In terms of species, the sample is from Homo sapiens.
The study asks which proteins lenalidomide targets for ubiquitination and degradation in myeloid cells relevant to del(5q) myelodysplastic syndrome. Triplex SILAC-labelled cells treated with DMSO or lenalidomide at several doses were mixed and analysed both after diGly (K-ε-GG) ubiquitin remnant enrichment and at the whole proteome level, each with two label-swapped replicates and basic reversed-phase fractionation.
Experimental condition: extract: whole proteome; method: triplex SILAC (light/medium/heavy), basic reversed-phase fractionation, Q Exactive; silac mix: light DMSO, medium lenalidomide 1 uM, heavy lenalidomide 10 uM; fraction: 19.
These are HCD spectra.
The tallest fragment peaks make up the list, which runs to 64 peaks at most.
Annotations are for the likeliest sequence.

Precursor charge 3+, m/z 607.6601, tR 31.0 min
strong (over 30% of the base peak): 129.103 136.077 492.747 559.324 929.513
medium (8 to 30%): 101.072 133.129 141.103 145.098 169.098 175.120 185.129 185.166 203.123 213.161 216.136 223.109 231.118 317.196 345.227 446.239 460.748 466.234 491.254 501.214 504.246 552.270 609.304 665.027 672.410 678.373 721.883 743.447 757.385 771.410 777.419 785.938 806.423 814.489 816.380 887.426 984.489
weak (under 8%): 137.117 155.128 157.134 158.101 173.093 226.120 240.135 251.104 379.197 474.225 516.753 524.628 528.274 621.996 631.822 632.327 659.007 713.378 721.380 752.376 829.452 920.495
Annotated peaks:
- imm. Y, 136.077
- int. AL-CO, 157.134
- y1, 175.120
- int. AL, 185.129
- int. SK, 216.136
- a2, 223.109
- b2, 251.104
- y3, 317.196
- b3, 379.197
- y4, 446.239
- b4, 466.234
- b9 2+, 504.246
- y5, 559.324
- b12 2+, 631.822
- b12 2+ isotope, 632.327
- y6, 672.410
- y13 2+, 678.373
- y14-NH3 2+, 713.378
- y14 2+, 721.883
- y7, 743.447
- y15-NH3 2+, 777.419
- y15 2+, 785.938
- y8, 814.489
- y16 2+, 829.452
- y9, 929.513
ID: YSKSPSNKDAALLEAAR
How sure: high, 99%
Elemental formula: C78H129N23O27
Mass error: +8.6 ppm
Share of listed intensity explained: 47%
Protein: Mitochondrial disaggregase (CLPB, Q9H078)
Residues: 127-143
Protein's organism: Homo sapiens
Order taken from the database: P5-K8